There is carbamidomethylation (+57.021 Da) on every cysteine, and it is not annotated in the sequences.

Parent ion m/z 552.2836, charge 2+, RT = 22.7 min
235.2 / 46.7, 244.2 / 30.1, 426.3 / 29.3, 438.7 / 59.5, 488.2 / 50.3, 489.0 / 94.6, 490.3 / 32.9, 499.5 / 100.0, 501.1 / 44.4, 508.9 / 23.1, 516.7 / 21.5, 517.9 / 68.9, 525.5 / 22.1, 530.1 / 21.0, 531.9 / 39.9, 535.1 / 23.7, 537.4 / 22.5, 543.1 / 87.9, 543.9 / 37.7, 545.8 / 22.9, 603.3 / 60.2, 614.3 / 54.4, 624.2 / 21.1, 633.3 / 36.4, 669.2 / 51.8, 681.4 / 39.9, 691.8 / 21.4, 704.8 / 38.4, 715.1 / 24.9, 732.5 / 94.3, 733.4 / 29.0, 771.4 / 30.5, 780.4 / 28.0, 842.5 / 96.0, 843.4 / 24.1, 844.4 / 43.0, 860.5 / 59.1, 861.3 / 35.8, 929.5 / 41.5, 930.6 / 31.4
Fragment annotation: 490.3 = y3+; 603.3 = y4+; 732.5 = y5+; 860.5 = y6+; 508.9 = y7++; 244.2 = b2+; 614.3 = b5+; 929.5 = b7+; 543.1 = prec-H2O++; 733.4 = y5+ isotope; 861.3 = y6+ isotope; 930.6 = b7+ isotope
Peptide: SRQEIWER (very high)
Modified residues: none; Error: +0.6 ppm; Bonds covered: 6 of 7; Organism: Eubacterium limosum; Observed mass: 1102.553 Da; Stretches of unproven order: W6-E7

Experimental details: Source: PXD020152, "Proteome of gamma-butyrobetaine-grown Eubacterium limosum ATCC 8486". The sample material stems from Eubacterium limosum. Sample conditions: strain: ATCC 8486; genome: CP019962.1; material: cells; treatment: gamma-butyrobetaine as growth substrate; dose: 50 mM; medium: defined anaerobic low salt medium. Digestion enzyme: trypsin. MS used: Orbitrap Fusion. Fragments were measured at unit resolution, so match them within 0.5 m/z.